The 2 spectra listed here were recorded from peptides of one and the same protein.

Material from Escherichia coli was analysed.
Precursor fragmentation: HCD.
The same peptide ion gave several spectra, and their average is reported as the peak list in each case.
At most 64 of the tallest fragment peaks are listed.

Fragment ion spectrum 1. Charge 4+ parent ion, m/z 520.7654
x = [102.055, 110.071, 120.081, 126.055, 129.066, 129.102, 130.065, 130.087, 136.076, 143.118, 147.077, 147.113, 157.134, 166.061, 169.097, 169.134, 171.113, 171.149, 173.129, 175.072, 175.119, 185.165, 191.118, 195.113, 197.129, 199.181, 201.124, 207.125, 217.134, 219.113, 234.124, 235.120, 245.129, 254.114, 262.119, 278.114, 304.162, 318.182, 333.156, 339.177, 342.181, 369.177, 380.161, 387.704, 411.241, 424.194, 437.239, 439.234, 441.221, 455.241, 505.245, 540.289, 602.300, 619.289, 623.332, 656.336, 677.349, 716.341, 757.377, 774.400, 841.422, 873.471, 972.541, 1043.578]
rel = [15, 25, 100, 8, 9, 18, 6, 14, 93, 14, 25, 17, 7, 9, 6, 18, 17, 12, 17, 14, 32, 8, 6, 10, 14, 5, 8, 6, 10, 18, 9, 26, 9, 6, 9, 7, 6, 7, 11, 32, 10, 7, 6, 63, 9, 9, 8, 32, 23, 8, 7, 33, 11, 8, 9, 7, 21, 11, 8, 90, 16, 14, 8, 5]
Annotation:
- y1, 175.119
- y2, 304.162
- y3, 441.221
- y4, 540.289
- y5, 677.349
- y5^2+, 339.177
- y6, 774.400
- y6^2+, 387.704
- y7, 873.471
- y7^2+, 437.239
- y8, 972.541
- y9, 1043.578
- b2, 175.072
- b4, 369.177
- y3-17, 424.194
- y6-17, 757.377
- b3-18, 254.114
- a2, 147.077
- internal AV-28, 143.118
- internal VP-28, 169.134
- internal AV, 171.113
- internal FA-28, 191.118
- internal PP, 195.113
- internal VP, 197.129
- internal PH-28, 207.125
- internal PF-28, 217.134
- internal FA, 219.113
- internal NF-28, 234.124
- internal PH, 235.120
- internal PF, 245.129
- internal NF, 262.119
- internal YN, 278.114
- internal FAV, 318.182
- internal NFA, 333.156
- internal PPF, 342.181
- internal PPPF, 439.234
- internal PPFY, 505.245
- internal PPPFY, 602.300
- internal PPFYN, 619.289
- internal PPPFYN, 716.341
- imm. E, 102.055
- imm. H, 110.071
- imm. F, 120.081
- imm. Y, 136.076
Plausible peptides:
1. SSPPPFYNFAVVPHVHER | 0.99

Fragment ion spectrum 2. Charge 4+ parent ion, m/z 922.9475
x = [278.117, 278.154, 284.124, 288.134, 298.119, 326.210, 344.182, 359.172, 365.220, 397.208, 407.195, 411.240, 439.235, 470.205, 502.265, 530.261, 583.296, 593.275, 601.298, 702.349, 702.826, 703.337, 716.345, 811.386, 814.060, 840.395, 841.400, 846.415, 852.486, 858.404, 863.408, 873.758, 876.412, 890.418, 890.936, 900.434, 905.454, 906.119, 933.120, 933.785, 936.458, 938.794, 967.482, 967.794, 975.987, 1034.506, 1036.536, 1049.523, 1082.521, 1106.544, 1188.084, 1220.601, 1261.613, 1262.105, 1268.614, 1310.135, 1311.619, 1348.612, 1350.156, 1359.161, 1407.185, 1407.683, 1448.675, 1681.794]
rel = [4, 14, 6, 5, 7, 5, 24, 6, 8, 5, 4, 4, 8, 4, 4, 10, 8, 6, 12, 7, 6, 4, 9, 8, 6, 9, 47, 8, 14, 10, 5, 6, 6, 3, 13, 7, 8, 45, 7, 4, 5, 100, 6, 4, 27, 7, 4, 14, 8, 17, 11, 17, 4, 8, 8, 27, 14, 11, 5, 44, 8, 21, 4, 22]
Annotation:
- y2, 278.154
- y3, 407.195
- y4, 593.275
- y6, 811.386
- y8, 1082.521
- y10, 1348.612
- y13, 1681.794
- y13^2+, 841.400
- y14^2+, 890.936
- y16^2+, 975.987
- y17^2+, 1049.523
- y18^2+, 1106.544
- y19^2+, 1188.084
- y20^2+, 1261.613
- y21^2+, 1310.135
- y21^3+, 873.758
- y22^3+, 906.119
- y23^2+, 1407.185
- y24^3+, 967.482
- b3, 344.182
- b4, 530.261
- b5, 601.298
- b6, 702.349
- b8, 876.412
- y4-18^2+, 288.134
- y22-17^2+, 1350.156
- b8-18, 858.404
- a4, 502.265
- internal YN, 278.117
- internal WAT, 359.172
- internal PPPF, 439.235
- internal PPPFYN, 716.345
- y20^2+ isotope, 1262.105
- y23^2+ isotope, 1407.683
Plausible peptides:
1. TLEWATSSPPPFYNFAVVPHVHERDAFWEMK | 0.99

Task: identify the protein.
Cytochrome bo(3) ubiquinol oxidase subunit 1 (cyoB, P0ABI8).

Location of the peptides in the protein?
TLEWATSSPPPFYNFAVVPHVHERDAFWEMK (538-568), SSPPPFYNFAVVPHVHER (544-561).

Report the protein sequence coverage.
Of 663 residues, they cover 31 (5%).